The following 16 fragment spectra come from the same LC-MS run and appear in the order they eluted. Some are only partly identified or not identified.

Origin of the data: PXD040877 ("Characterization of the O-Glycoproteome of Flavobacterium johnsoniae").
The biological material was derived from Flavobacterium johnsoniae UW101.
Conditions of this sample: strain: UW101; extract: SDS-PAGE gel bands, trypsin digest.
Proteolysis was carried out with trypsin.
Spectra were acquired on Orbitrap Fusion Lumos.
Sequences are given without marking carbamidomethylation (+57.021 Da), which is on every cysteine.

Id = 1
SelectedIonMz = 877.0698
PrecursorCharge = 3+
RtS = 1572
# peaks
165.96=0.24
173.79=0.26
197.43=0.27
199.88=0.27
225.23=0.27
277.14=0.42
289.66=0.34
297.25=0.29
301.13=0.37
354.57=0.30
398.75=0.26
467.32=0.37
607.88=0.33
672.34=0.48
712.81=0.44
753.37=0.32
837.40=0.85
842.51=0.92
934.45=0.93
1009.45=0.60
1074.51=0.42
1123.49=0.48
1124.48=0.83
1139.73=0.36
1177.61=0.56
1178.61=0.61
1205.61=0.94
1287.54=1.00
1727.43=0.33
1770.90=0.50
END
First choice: HRNPQSVDGTIHYDGN[Deamidated]GYHFTGR (0.90)
Formula: C113H161N37O37
Intensity explained: 54%
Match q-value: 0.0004
Fragment matches:
* 277.14 = b2-NH3+
* 301.13 = int(HY)
* 753.37 = b13++
* 837.40 = y7+
* 934.45 = b8+
* 1009.45 = y9+
* 1074.51 = b10-H2O+
* 1124.48 = y10+
* 1177.61 = a11+
* 1178.61 = a11+ M+1
* 1205.61 = b11+
* 1287.54 = y11+

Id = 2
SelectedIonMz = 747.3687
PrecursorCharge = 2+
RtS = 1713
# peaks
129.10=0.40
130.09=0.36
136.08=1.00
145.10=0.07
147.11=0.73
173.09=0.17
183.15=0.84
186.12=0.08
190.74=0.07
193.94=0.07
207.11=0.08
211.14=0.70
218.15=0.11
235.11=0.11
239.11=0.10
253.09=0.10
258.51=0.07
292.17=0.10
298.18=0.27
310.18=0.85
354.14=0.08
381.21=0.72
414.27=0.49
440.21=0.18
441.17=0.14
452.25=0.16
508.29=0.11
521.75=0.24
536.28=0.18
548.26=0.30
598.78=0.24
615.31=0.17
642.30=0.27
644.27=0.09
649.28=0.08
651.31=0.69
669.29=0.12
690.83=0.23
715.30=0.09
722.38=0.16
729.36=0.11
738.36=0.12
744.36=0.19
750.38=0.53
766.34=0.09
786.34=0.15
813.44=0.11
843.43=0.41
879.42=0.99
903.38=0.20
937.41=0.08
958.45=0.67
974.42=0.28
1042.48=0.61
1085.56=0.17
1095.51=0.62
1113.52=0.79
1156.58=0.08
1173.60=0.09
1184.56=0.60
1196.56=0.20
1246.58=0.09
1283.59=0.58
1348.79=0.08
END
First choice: [Delta:H(2)C(2)]-LASTHDVEYAAYK (0.45); another sequence or form (0.55)
Fragment matches:
* 129.10 = y1-H2O+
* 130.09 = y1-NH3+
* 136.08 = imm. Y
* 147.11 = y1+
* 183.15 = a2+
* 207.11 = int(YA-CO)
* 211.14 = b2+
* 235.11 = int(YA)
* 239.11 = int(TH)
* 253.09 = int(HD)
* 292.17 = y2-H2O+
* 298.18 = b3+
* 310.18 = y2+
* 354.14 = int(THD)
* 381.21 = y3+
* 440.21 = b8++
* 441.17 = int(STHD)
* 452.25 = y4+
* 508.29 = a5+
* 521.75 = b9++
* 536.28 = b5+
* 548.26 = y9++
* 598.78 = y10++
* 615.31 = y5+
* 642.30 = y11++
* 651.31 = b6+
* 722.38 = a7+
* 738.36 = prec-H2O++
* 744.36 = y6+
* 750.38 = b7+
* 843.43 = y7+
* 879.42 = b8+
* 958.45 = y8+
* 1042.48 = b9+
* 1095.51 = y9+
* 1113.52 = b10+
* 1184.56 = b11+
* 1196.56 = y10+
* 1283.59 = y11+

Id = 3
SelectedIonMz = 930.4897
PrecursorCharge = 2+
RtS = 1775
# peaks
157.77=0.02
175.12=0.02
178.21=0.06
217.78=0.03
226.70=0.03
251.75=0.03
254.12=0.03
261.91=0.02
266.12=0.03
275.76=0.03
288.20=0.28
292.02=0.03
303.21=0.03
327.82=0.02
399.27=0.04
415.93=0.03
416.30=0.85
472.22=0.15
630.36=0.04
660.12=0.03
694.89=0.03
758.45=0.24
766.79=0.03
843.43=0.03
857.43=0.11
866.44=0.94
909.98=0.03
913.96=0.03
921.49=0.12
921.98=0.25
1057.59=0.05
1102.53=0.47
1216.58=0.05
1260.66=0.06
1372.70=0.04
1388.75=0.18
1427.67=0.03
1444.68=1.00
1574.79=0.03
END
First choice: SGGGGRPSFAIDNLDIRK (0.90)
Formula: C79H130N26O26
Intensity explained: 65%
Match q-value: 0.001
Fragment matches:
* 303.21 = y2+
* 399.27 = y3-NH3+
* 416.30 = y3+
* 472.22 = b6+
* 694.89 = y12++
* 758.45 = y6+
* 857.43 = b17++
* 921.49 = prec-H2O++
* 921.98 = prec-NH3++
* 1057.59 = y9+
* 1102.53 = b12+
* 1216.58 = b13+
* 1388.75 = y12+
* 1444.68 = b15+

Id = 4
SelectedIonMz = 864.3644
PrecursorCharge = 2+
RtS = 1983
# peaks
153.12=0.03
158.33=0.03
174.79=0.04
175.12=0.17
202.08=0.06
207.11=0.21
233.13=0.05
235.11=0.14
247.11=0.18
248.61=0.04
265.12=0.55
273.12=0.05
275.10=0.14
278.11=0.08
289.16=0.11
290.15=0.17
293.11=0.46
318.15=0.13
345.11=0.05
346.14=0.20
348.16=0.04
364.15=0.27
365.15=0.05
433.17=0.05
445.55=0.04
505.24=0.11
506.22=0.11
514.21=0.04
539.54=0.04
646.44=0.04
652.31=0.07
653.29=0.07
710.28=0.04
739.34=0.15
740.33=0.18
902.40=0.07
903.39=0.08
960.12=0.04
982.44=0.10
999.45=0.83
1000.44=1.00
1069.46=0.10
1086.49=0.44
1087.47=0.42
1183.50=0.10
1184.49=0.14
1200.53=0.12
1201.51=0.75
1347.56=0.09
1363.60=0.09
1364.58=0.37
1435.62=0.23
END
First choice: EYAYNSPYSFSEN[Deamidated]R (0.95)
Formula: C77H102N18O28
Intensity explained: 70%
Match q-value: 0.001
Fragment matches:
* 175.12 = y1+
* 202.08 = int(NS)
* 207.11 = int(YA-CO)
* 235.11 = int(YA)
* 265.12 = a2+
* 273.12 = y2-NH3+
* 275.10 = b2-H2O+
* 278.11 = int(YN)
* 290.15 = y2+
* 293.11 = b2+
* 346.14 = b3-H2O+
* 348.16 = int(SPY)
* 364.15 = b3+
* 365.15 = int(YNS)
* 506.22 = y4+
* 653.29 = y5+
* 710.28 = b6-H2O+
* 740.33 = y6+
* 903.39 = y7+
* 982.44 = y8-H2O+
* 1000.44 = y8+
* 1069.46 = y9-H2O+
* 1087.47 = y9+
* 1183.50 = y10-H2O+
* 1184.49 = y10-NH3+
* 1201.51 = y10+
* 1347.56 = y11-NH3+
* 1364.58 = y11+
* 1435.62 = y12+

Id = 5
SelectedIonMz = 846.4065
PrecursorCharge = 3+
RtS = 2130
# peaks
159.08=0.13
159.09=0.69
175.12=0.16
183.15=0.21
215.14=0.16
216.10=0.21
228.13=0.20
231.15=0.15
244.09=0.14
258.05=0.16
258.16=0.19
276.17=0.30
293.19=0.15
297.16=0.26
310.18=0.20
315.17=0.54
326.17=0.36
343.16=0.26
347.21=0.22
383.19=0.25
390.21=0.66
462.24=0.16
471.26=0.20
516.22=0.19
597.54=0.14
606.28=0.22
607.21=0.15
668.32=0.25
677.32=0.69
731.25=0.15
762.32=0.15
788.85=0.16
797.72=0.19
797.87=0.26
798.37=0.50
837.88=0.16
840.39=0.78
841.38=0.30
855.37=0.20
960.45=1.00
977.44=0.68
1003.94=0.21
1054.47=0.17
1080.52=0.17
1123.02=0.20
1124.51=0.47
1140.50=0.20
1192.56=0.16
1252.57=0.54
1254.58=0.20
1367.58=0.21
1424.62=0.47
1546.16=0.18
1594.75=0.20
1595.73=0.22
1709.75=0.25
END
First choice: FKAN[Deamidated]GVPIDGLGDQFHYATDTNR (0.90)
Formula: C112H165N31O37
Intensity explained: 62%
Fragment matches:
* 175.12 = y1+
* 216.10 = int(TN)
* 228.13 = int(GLG)
* 244.09 = int(DQ)
* 258.16 = b2-H2O+
* 276.17 = b2+
* 315.17 = int(KAN[Deamidated])
* 326.17 = int(PID)
* 343.16 = int(AN[Deamidated]GV)
* 347.21 = b3+
* 383.19 = int(PIDG)
* 390.21 = y3+
* 462.24 = b4+
* 606.28 = y5+
* 677.32 = y6+
* 788.85 = y14-H2O++
* 797.87 = y14++
* 840.39 = y7+
* 855.37 = y15++
* 960.45 = y17++
* 977.44 = y8+
* 1123.02 = y21-NH3++
* 1124.51 = y9+
* 1252.57 = y10+
* 1367.58 = y11+
* 1424.62 = y12+
* 1594.75 = y14+
* 1709.75 = y15+

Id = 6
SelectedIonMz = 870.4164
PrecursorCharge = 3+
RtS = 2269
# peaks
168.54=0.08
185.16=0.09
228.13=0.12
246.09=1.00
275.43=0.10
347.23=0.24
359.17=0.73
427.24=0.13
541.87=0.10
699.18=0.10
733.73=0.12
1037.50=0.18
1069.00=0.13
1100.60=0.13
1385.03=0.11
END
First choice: MNLIVM[Oxidation]QEN[Deamidated]GCTTSFDKYITVK (0.40); MNLIVM[Oxidation]QENGCTTSFDKYITVK via the M+1 peak (0.15); another sequence or form (0.45)
Deamidation and a 13C precursor both add about 1 Da.
Fragment matches (first sequence):
* 228.13 = int(NL)
* 246.09 = b2+
* 347.23 = y3+
* 359.17 = b3+
* 1100.60 = y9+

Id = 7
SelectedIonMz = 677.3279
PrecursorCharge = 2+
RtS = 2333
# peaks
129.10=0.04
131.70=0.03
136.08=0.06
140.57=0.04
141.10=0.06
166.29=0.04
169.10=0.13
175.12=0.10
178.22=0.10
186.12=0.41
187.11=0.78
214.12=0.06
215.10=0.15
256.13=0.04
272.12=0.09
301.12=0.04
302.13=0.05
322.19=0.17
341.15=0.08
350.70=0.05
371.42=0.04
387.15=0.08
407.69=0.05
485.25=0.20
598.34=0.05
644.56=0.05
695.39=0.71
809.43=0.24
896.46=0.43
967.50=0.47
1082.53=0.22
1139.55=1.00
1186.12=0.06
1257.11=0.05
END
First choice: N[Deamidated]VGDASNPLYFR (0.95)
Formula: C60H88N16O20
Intensity explained: 77%
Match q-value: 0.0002
Fragment matches:
* 136.08 = imm. Y
* 175.12 = y1+
* 187.11 = a2+
* 215.10 = b2+
* 272.12 = b3+
* 322.19 = y2+
* 387.15 = b4+
* 485.25 = y3+
* 598.34 = y4+
* 695.39 = y5+
* 809.43 = y6+
* 896.46 = y7+
* 967.50 = y8+
* 1082.53 = y9+
* 1139.55 = y10+

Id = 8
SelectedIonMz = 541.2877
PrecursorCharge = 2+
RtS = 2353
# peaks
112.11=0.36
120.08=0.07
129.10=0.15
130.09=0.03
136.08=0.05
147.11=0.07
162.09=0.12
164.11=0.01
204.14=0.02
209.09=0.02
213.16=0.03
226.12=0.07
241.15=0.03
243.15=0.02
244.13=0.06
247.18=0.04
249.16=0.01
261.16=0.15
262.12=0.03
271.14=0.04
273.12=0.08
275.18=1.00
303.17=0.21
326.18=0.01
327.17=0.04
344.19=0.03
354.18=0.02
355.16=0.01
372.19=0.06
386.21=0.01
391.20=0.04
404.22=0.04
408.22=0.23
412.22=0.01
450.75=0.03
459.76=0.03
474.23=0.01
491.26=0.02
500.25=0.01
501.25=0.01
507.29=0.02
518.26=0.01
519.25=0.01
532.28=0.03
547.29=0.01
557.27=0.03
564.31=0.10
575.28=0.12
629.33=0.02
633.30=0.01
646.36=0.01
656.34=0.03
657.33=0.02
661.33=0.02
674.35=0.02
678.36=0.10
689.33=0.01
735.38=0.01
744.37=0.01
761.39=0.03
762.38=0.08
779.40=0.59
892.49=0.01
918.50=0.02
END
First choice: [Delta:H(2)C(2)]-YLTNGVFNK (0.75); another sequence or form (0.25)
Fragment matches:
* 120.08 = imm. F
* 129.10 = y1-H2O+
* 130.09 = y1-NH3+
* 136.08 = imm. Y
* 147.11 = y1+
* 162.09 = a1+
* 243.15 = y2-H2O+
* 244.13 = y2-NH3+
* 261.16 = y2+
* 262.12 = int(FN)
* 271.14 = int(NGV)
* 273.12 = int(TNG)
* 275.18 = a2+
* 303.17 = b2+
* 372.19 = int(TNGV)
* 386.21 = b3-H2O+
* 391.20 = y3-NH3+
* 404.22 = b3+
* 408.22 = y3+
* 500.25 = b4-H2O+
* 507.29 = y4+
* 518.26 = b4+
* 532.28 = prec-H2O++
* 547.29 = y5-NH3+
* 557.27 = b5-H2O+
* 564.31 = y5+
* 575.28 = b5+
* 646.36 = a6+
* 656.34 = b6-H2O+
* 657.33 = b6-NH3+
* 661.33 = y6-NH3+
* 674.35 = b6+
* 678.36 = y6+
* 761.39 = y7-H2O+
* 762.38 = y7-NH3+
* 779.40 = y7+
* 892.49 = y8+

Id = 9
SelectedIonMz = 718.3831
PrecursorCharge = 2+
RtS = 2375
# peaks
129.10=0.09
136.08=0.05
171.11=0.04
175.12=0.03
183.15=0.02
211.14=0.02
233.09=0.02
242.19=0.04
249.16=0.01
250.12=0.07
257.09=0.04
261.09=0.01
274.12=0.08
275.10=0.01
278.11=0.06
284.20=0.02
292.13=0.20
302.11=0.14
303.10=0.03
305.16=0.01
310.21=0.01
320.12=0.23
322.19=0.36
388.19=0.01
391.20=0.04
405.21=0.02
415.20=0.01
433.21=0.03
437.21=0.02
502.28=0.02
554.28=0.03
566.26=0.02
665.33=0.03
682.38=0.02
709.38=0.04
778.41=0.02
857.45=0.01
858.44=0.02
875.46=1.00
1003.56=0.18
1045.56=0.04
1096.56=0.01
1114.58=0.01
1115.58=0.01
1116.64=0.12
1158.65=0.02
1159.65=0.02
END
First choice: [Acetyl]-NYLKPIVEDFR (0.80); another sequence or form (0.20)
Fragment matches:
* 136.08 = imm. Y
* 175.12 = y1+
* 183.15 = int(PI-CO)
* 211.14 = int(PI)
* 242.19 = int(LK)
* 292.13 = a2+
* 302.11 = b2-H2O+
* 303.10 = b2-NH3+
* 305.16 = y2-NH3+
* 310.21 = int(PIV)
* 320.12 = b2+
* 322.19 = y2+
* 405.21 = a3+
* 415.20 = b3-H2O+
* 433.21 = b3+
* 437.21 = y3+
* 502.28 = y8++
* 554.28 = int(PIVED)
* 566.26 = y4+
* 665.33 = y5+
* 709.38 = prec-H2O++
* 778.41 = y6+
* 857.45 = y7-H2O+
* 858.44 = y7-NH3+
* 875.46 = y7+
* 1003.56 = y8+
* 1096.56 = b9-H2O+
* 1114.58 = b9+
* 1115.58 = b9+ M+1
* 1116.64 = y9+

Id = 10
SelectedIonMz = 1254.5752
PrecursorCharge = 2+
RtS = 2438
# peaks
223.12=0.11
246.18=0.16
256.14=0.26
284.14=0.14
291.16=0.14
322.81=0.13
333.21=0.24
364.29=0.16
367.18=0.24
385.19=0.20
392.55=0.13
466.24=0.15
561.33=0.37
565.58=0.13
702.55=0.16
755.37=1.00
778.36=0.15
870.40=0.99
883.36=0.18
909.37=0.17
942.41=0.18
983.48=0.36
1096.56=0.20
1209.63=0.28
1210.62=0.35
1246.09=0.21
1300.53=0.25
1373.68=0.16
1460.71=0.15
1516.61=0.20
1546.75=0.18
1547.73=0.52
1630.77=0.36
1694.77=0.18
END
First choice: ESNPWTVM[Oxidation]SSYNLIN[Deamidated]GTYTSAR (0.90)
Formula: C108H162N28O39S
Intensity explained: 58%
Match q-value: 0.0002
Fragment matches:
* 256.14 = int(PW-CO)
* 284.14 = int(PW)
* 367.18 = int(PWT-H2O)
* 385.19 = int(PWT)
* 755.37 = y7+
* 870.40 = y8+
* 983.48 = y9+
* 1096.56 = y10+
* 1210.62 = y11+
* 1373.68 = y12+
* 1460.71 = y13+
* 1547.73 = y14+
* 1630.77 = y15-CH4SO+
* 1694.77 = y15+

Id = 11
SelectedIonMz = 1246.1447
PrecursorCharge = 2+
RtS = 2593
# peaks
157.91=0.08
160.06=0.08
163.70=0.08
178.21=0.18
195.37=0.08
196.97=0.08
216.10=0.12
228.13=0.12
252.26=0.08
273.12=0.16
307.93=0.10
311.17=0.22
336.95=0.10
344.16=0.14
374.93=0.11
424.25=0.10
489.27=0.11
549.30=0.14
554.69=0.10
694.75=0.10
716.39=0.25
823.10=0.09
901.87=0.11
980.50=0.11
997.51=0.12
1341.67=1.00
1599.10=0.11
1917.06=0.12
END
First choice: TNGAQPVNLAAIPYTTYGGLVAGDK (0.90)
Formula: C111H175N29O36
Intensity explained: 56%
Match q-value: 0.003
Fragment matches:
* 216.10 = b2+
* 228.13 = int(NL)
* 273.12 = b3+
* 311.17 = int(PVN)
* 344.16 = b4+
* 424.25 = int(PVNL)
* 489.27 = y5+
* 716.39 = y8+
* 980.50 = y10+
* 1341.67 = y13+

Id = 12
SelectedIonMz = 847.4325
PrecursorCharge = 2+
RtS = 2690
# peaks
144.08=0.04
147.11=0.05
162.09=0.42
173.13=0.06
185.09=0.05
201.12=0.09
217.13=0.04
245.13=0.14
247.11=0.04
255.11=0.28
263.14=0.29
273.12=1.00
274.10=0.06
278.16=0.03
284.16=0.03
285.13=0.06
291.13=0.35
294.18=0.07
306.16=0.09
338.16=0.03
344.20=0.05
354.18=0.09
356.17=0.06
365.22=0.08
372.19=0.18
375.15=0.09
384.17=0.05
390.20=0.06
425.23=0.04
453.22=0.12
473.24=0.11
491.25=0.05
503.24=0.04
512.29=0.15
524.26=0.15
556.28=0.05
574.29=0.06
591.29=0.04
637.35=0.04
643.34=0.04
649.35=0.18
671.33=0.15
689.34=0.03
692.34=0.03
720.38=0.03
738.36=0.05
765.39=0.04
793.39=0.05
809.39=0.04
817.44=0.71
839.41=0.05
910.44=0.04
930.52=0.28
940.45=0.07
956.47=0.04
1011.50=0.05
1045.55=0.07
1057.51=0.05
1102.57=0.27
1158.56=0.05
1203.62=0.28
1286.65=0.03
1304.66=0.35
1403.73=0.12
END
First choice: [Acetyl]-FTVTTGDIPAHFAFK (0.80); another sequence or form (0.20)
Fragment matches:
* 147.11 = y1+
* 162.09 = a1+
* 173.13 = int(TV-CO)
* 201.12 = int(TV)
* 263.14 = a2+
* 273.12 = b2-H2O+
* 274.10 = int(TGD)
* 285.13 = int(HF)
* 291.13 = b2+
* 294.18 = y2+
* 306.16 = int(PAH)
* 356.17 = int(AHF)
* 365.22 = y3+
* 372.19 = b3-H2O+
* 375.15 = int(TTGD)
* 390.20 = b3+
* 453.22 = int(PAHF)
* 473.24 = b4-H2O+
* 491.25 = b4+
* 503.24 = int(HFAF)
* 512.29 = y4+
* 524.26 = int(PAHFA)
* 574.29 = b5-H2O+
* 649.35 = y5+
* 671.33 = int(PAHFAF)
* 720.38 = y6+
* 817.44 = y7+
* 930.52 = y8+
* 956.47 = b9-H2O+
* 1045.55 = y9+
* 1102.57 = y10+
* 1203.62 = y11+
* 1286.65 = y12-H2O+
* 1304.66 = y12+
* 1403.73 = y13+

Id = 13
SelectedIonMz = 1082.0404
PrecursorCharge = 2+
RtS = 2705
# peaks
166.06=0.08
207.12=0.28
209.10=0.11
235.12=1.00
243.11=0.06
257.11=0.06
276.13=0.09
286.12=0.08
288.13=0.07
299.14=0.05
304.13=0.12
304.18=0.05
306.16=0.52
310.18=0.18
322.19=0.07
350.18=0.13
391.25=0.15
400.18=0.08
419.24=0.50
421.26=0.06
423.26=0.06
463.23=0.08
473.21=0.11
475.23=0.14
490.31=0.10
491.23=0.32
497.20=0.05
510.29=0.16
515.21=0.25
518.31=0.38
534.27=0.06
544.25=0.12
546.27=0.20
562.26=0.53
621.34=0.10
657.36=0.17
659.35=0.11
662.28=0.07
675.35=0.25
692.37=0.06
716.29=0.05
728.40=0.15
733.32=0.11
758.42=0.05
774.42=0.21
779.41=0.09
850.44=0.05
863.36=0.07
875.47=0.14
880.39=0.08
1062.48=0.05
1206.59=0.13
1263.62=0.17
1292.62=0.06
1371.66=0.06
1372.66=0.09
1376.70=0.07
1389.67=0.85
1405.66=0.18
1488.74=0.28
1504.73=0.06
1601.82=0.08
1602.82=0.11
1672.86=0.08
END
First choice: [Acetyl]-NFINQQLGPQMASAGFGNVK (0.35); another sequence or form (0.65)
Fragment matches:
* 276.13 = a2+
* 286.12 = b2-H2O+
* 304.13 = b2+
* 400.18 = b3-NH3+
* 546.27 = y11-H2O++
* 621.34 = y6+
* 675.35 = y7-NH3+
* 692.37 = y7+
* 779.41 = y8+
* 850.44 = y9+
* 1206.59 = y12+
* 1263.62 = y13+
* 1376.70 = y14+

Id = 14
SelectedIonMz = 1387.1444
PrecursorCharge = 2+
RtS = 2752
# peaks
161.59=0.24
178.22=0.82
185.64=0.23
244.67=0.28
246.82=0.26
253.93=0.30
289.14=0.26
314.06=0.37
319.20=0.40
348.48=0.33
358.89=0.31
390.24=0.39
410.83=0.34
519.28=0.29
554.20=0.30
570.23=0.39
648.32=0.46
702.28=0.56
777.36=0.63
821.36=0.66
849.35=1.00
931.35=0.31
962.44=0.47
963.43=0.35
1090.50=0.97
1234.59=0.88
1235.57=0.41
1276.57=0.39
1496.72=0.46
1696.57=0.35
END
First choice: DYATHNFLQWYVSEQIEEEATAK via the M+1 peak (0.99)
Formula: C125H178N30O42
Intensity explained: 59%
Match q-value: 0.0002
Fragment matches:
* 319.20 = y3+
* 390.24 = y4+
* 519.28 = y5+
* 570.23 = b5-H2O+
* 648.32 = y6+
* 702.28 = b6+
* 777.36 = y7+
* 821.36 = a7+
* 849.35 = b7+
* 962.44 = b8+
* 1090.50 = b9+
* 1234.59 = y11+
* 1276.57 = b10+
* 1496.72 = y13+

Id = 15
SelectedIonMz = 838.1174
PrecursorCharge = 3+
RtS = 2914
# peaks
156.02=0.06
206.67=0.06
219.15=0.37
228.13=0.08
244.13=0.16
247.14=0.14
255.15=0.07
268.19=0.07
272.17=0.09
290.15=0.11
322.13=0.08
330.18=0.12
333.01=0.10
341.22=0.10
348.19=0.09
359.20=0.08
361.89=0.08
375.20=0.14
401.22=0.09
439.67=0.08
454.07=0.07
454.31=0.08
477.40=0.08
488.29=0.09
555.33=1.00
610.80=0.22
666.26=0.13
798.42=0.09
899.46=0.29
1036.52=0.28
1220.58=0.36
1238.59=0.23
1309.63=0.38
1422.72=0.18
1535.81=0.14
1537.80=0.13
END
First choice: VFTAAFLNILLAW[Oxidation]HTQDPVSPR (0.75); another sequence or form (0.25)
Fragment matches:
* 219.15 = a2+
* 228.13 = int(LN)
* 244.13 = int(TAA)
* 247.14 = b2+
* 255.15 = y2-NH3+
* 272.17 = y2+
* 290.15 = int(AAF)
* 330.18 = b3-H2O+
* 341.22 = int(LNI)
* 348.19 = b3+
* 359.20 = y3+
* 375.20 = int(FLN)
* 401.22 = b4-H2O+
* 454.31 = int(LNIL)
* 488.29 = int(FLNI)
* 555.33 = y5+
* 610.80 = y10-H2O++
* 798.42 = y7+
* 899.46 = y8+
* 1036.52 = y9+
* 1220.58 = y10-H2O+
* 1238.59 = y10+
* 1309.63 = y11+
* 1422.72 = y12+
* 1535.81 = y13+

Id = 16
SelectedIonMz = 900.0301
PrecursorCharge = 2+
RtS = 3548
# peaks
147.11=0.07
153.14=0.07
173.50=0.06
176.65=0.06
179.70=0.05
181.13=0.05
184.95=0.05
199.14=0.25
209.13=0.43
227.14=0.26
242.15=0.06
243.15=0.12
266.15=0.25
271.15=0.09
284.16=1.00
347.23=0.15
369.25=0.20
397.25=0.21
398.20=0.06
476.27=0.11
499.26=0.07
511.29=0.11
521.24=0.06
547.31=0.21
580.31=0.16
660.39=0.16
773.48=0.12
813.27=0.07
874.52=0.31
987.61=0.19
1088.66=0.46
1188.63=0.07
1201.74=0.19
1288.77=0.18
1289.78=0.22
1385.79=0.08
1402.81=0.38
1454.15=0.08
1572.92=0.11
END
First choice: [Acetyl]-LAGINSLTITLLAESLK (0.85); another sequence or form (0.15)
Formula: C81H143N19O26
Intensity explained: 86%
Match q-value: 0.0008
Fragment matches:
* 147.11 = y1+
* 199.14 = a2+
* 209.13 = b2-H2O+
* 227.14 = b2+
* 242.15 = int(AGI)
* 266.15 = b3-H2O+
* 284.16 = b3+
* 347.23 = y3+
* 369.25 = a4+
* 397.25 = b4+
* 476.27 = y4+
* 511.29 = b5+
* 547.31 = y5+
* 580.31 = b6-H2O+
* 660.39 = y6+
* 773.48 = y7+
* 874.52 = y8+
* 987.61 = y9+
* 1088.66 = y10+
* 1201.74 = y11+
* 1288.77 = y12+
* 1289.78 = y12+ M+1
* 1385.79 = y13-NH3+
* 1402.81 = y13+
* 1572.92 = y15+